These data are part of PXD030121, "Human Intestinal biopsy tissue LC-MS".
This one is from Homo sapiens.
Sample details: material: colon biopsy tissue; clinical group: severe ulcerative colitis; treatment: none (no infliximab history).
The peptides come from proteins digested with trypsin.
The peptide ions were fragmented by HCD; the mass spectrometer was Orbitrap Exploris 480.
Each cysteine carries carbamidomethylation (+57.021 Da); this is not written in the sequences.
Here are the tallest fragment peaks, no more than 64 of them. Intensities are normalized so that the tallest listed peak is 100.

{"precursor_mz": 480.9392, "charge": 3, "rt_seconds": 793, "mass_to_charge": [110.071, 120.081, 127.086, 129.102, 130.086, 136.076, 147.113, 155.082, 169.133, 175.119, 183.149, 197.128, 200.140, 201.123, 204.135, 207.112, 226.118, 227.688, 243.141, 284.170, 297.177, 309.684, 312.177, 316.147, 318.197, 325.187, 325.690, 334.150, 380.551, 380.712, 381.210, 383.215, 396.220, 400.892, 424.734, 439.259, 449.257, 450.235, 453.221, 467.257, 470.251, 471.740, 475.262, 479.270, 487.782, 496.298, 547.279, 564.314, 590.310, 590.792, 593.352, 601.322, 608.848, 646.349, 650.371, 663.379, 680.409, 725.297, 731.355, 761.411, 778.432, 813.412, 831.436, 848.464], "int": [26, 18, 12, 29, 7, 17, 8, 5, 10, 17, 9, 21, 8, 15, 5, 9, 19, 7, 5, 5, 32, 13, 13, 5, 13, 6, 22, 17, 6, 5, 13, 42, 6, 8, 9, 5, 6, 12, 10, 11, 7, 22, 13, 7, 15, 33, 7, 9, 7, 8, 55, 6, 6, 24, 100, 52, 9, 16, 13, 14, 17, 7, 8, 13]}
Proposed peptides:
* [-18.0106]-ELNKPVQGPLAHR - more likely than not
Peak assignments: y1 175.119, y2 312.177, y3 383.215, y4 496.298, y5 593.352, y5(2+) 297.177, y6 650.371, y6(2+) 325.690, y7 778.432, y8(2+) 439.259, y9(2+) 487.782, y11(2+) 608.848, b4 467.257, b5 564.314, b6 663.379, b7(2+) 396.220, b8 848.464, b8(2+) 424.734, y4-NH3 479.270, y7-NH3 761.411, y7-NH3(2+) 381.210, b2-H2O 207.112, b4-NH3 450.235, b5-NH3 547.279, b6-NH3 646.349, b8-NH3 831.436, a2 197.128, p-NH3(3+) 475.262, GP-CO internal 127.086, GP internal 155.082, PVQ internal 325.187, H immonium 110.071